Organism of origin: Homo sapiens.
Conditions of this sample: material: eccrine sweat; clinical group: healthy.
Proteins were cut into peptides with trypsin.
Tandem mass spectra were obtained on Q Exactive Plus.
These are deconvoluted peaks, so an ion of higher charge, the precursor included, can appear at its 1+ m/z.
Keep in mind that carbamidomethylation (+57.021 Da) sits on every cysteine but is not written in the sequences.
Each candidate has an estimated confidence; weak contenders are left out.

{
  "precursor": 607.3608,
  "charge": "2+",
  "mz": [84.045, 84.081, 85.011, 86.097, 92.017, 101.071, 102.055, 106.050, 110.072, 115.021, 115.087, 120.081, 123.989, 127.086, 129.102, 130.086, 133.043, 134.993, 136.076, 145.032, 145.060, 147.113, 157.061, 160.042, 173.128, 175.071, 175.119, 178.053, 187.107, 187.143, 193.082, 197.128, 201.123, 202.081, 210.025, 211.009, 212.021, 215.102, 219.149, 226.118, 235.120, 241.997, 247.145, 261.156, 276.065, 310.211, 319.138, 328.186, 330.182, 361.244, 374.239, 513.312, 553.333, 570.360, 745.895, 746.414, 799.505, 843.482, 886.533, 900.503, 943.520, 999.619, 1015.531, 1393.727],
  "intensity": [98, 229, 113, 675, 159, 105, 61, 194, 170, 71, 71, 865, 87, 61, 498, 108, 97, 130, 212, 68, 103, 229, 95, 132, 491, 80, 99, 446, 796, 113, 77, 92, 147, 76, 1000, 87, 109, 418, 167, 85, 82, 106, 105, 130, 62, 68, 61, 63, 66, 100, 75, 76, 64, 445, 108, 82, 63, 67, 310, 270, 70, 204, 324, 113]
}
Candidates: {"DVLSTKPVLNK": "99%"}
Mods: none
Error: -0.6 ppm
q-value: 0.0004
Species: Homo sapiens
Measured neutral mass: 1212.707 Da
Order not shown by the fragments: D1-V2, T5-K6, P7-V8
Peaks accounted for:
* 187.11 = a2
* 86.10 = immonium L/I
* 129.10 = y1-H2O
* 570.36 = y5
* 215.10 = b2
* 886.53 = y8
* 84.08 = immonium K-NH3
* 147.11 = y1
* 999.62 = y9
* 261.16 = y2
* 130.09 = y1-NH3
* 374.24 = y3
* 310.21 = PVL internal
* 553.33 = y5-NH3
* 799.51 = y7
* 328.19 = b3